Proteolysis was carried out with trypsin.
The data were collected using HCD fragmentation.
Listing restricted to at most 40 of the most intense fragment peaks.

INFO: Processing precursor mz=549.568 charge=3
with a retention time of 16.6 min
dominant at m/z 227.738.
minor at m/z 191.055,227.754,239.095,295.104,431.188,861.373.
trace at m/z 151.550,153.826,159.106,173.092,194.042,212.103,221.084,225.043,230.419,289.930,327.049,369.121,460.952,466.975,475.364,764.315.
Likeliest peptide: AESSPNAEPSDEGNSR
ID confidence: 60%
Other candidates: none
Measured neutral mass: 1645.682 Da
Identified fragments:
| m/z | ion |
|---|---|
| 173.09 | a_2 |
| 431.19 | y_8 2+ |
| 764.32 | y_7 |
| 861.37 | y_8 |